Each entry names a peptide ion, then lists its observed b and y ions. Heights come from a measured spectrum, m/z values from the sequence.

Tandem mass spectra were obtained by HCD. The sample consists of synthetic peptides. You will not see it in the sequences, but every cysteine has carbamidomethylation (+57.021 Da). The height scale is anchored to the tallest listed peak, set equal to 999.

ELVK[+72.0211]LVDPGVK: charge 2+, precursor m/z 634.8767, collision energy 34
147.113 69 y1
243.134 233 b2
246.181 20 y2
258.145 48 y5 2+
303.203 29 y3
342.202 31 b3
400.255 999 y4
464.279 23 y8 2+
513.813 21 y9 2+
515.282 90 y5
542.318 25 b4
614.351 153 y6
655.403 9 b5
727.435 249 y7
927.551 209 y8
1026.619 99 y9

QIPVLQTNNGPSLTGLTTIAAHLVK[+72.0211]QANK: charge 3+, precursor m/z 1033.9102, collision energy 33
147.113 139 y1
242.150 890 b2
261.156 355 y2
332.193 336 y3
339.203 136 b3
438.271 921 b4
460.251 390 y4
505.293 160 y8 2+
540.812 91 y9 2+
551.355 133 b5
576.330 73 y10 2+
632.872 81 y11 2+
660.367 850 y5
679.414 67 b6
683.396 120 y12 2+
733.920 170 y13 2+
759.436 486 y6
818.973 189 y15 2+
869.497 275 y16 2+
872.520 569 y7
926.039 128 y17 2+
969.555 82 y18 2+
1009.579 814 y8
1018.081 460 y19 2+
1046.592 765 y20 2+
1080.616 703 y9
1103.613 393 y21 2+
1151.653 999 y10
1160.635 322 y22 2+
1211.158 613 y23 2+
1264.737 407 y11
1275.188 175 y24 2+
1331.730 181 y25 2+
1365.785 383 y12
1429.790 328 y27 2+
1466.833 672 y13
1579.917 149 y14
1636.938 485 y15
1737.986 437 y16
1851.070 51 y17

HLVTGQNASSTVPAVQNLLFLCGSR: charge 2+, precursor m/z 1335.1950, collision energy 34
175.119 389 y1
251.150 999 b2
350.219 452 b3
479.203 194 y4
592.287 194 y5
739.356 216 y6
1474.783 939 y13
1573.852 151 y14

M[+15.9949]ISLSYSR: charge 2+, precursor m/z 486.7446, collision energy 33
175.119 999 y1
261.127 135 b2
348.159 73 b3
425.214 91 y3
512.246 152 y4
625.330 127 y5
712.362 589 y6
825.446 85 y7

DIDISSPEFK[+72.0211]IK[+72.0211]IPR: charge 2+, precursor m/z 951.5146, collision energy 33
175.119 122 y1
229.118 415 b2
272.172 352 y2
344.145 706 b3
385.256 153 y3
457.229 46 b4
544.261 31 b5
585.372 186 y4
636.372 88 y9 2+
679.888 14 y10 2+
698.456 185 y5
898.572 155 y6
1045.641 214 y7
1174.683 80 y8
1271.736 999 y9
1358.768 294 y10
1445.800 603 y11
1558.884 29 y12
1673.911 27 y13

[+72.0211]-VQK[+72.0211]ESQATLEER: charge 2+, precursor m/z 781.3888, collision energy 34
172.097 220 b1
175.119 472 y1
300.155 359 b2
304.162 334 y2
433.204 278 y3
458.225 107 b7 2+
500.271 472 b3
546.288 138 y4
629.314 78 b4
647.336 285 y5
716.346 77 b5
718.373 461 y6
846.432 155 y7
915.442 114 b7
933.464 999 y8
1062.506 864 y9
1262.622 380 y10
1390.681 45 y11

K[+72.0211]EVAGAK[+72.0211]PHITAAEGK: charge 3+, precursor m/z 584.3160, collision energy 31
147.113 370 y1
204.134 511 y2
279.150 3 b5 2+
330.166 999 b2
333.177 88 y3
404.214 69 y4
413.725 57 y8 2+
429.234 610 b3
462.251 252 y9 2+
463.253 106 b8 2+
475.251 73 y5
500.271 85 b4
531.783 66 b9 2+
557.293 46 b5
562.309 183 y10 2+
576.299 318 y6
588.325 17 b10 2+
597.828 35 y11 2+
626.338 599 y12 2+
628.330 96 b6
638.848 12 b11 2+
661.857 926 y13 2+
674.367 13 b12 2+
689.383 223 y7
711.391 730 y14 2+
775.912 182 y15 2+
802.918 36 b15 2+
826.442 116 y8
828.446 5 b7
923.495 939 y9
925.499 192 b8
1123.611 55 y10
1175.642 8 b10
1251.669 48 y12
1276.690 28 b11
1322.706 20 y13
1418.764 3 b13

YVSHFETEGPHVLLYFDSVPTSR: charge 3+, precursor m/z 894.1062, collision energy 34
175.119 587 y1
263.139 149 b2
460.251 353 y4
487.230 100 b4
559.320 61 y5
634.298 94 b5
642.786 999 b11 2+
646.352 610 y6
692.320 343 b12 2+
748.862 303 b13 2+
761.379 304 y7
763.341 57 b6
805.404 120 b14 2+
908.447 501 y8
959.489 75 y17 2+
960.470 69 b16 2+
993.431 85 b8
1050.453 244 b9
1071.510 791 y9
1097.544 225 y19 2+
1184.595 692 y10
1209.590 95 y21 2+
1210.084 165 b21 2+
1284.564 74 b11
1297.679 641 y11
1396.747 222 y12